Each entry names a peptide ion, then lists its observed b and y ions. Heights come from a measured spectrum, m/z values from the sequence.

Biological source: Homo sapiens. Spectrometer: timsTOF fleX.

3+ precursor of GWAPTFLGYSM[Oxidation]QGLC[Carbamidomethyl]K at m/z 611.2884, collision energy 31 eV
(660.314; 100) b6
(752.343; 20) y6
(830.420; 51) b8
(839.375; 57) y7
(1002.438; 80) y8
(1059.460; 31) y9
(1319.612; 55) y11

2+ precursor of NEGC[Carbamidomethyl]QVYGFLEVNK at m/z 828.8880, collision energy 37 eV
(806.441; 80) y7
(908.357; 48) b8
(969.504; 100) y8
(1055.425; 72) b9
(1068.572; 57) y9
(1196.631; 78) y10

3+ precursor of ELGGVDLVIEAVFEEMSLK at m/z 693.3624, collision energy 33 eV
(883.423; 47) y7
(982.491; 100) y8
(1053.529; 38) y9
(1096.589; 68) b11
(1182.571; 60) y10

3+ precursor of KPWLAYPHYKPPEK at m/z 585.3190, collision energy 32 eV
(759.419; 100) b6
(813.427; 22) y13(2+)
(898.478; 94) y7
(993.531; 20) b8
(995.531; 94) y8
(1156.594; 80) b9
(1229.631; 47) y10

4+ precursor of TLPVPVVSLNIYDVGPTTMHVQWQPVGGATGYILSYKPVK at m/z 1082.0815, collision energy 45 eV
(793.482; 15) b8
(825.467; 74) y16(2+)
(834.508; 52) y7
(889.496; 83) y17(2+)
(947.592; 17) y8
(1339.762; 100) y12

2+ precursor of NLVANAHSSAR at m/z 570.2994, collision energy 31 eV
(742.359; 18) y7
(807.411; 28) b8
(813.396; 7) y8
(894.443; 8) b9
(912.465; 100) y9
(965.480; 9) b10
(1025.549; 16) y10

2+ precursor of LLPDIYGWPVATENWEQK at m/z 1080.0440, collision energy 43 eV
(833.379; 46) y6
(958.503; 100) b8
(1005.464; 46) y8
(1154.625; 35) b10
(1201.585; 62) y10

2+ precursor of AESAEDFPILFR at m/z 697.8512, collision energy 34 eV
(792.477; 29) y6
(847.347; 14) b8
(907.504; 53) y7
(960.431; 42) b9
(1036.546; 100) y8
(1073.515; 28) b10
(1107.583; 28) y9
(1194.615; 41) y10

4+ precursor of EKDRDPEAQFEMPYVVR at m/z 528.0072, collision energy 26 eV
(373.172; 54) b3
(529.273; 22) b4
(644.300; 51) b5
(870.395; 100) b7
(926.438; 11) y15(2+)
(941.432; 13) b8
(1069.491; 24) b9

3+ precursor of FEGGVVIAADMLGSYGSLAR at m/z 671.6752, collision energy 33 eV
(656.322; 96) y13(2+)
(810.410; 75) y8
(840.443; 18) y17(2+)
(923.495; 100) y9
(933.475; 38) y19(2+)
(959.483; 75) b10
(1054.535; 91) y10

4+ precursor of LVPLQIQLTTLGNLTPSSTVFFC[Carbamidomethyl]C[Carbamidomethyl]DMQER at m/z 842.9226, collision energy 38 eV
(573.212; 35) y8(2+)
(882.363; 100) y14(2+)
(905.582; 37) b8
(932.887; 86) y15(2+)
(998.349; 15) y7
(1006.630; 30) b9
(1145.417; 32) y8

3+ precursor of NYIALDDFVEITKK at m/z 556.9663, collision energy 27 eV
(490.277; 72) y8(2+)
(864.519; 100) y7
(952.441; 51) b8
(979.546; 83) y8
(1094.573; 68) y9

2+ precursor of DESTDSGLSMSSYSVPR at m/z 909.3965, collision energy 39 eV
(795.400; 88) y7
(892.353; 43) b9
(926.440; 88) y8
(1013.472; 100) y9
(1023.394; 91) b10
(1110.426; 50) b11
(1126.556; 17) y10
(1183.578; 22) y11

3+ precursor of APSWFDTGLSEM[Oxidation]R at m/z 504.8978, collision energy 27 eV
(538.229; 12) y4
(805.352; 84) b7
(862.373; 100) b8
(924.409; 41) y8
(975.457; 12) b9